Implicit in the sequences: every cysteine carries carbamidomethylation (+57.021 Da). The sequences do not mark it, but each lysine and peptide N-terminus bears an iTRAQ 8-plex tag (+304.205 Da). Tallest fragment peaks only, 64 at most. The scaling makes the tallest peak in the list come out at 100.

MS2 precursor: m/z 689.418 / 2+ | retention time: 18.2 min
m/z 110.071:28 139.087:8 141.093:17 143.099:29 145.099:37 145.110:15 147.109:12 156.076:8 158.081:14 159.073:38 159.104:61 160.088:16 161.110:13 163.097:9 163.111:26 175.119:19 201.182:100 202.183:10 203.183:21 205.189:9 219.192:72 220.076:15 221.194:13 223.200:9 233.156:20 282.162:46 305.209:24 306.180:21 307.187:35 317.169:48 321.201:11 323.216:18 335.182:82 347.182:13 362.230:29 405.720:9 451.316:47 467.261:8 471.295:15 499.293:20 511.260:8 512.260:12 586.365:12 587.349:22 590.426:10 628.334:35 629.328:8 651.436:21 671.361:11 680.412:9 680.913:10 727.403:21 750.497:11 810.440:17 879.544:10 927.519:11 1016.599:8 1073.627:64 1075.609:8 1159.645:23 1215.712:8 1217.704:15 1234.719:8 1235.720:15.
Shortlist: unknown

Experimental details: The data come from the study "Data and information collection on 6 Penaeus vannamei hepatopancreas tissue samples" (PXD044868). Organism: Penaeus vannamei. Sample details: material: hepatopancreas; treatment: white spot syndrome virus infection; time: 12 h post infection. Enzyme used for proteolysis: trypsin. Analysis was carried out on Q Exactive HF.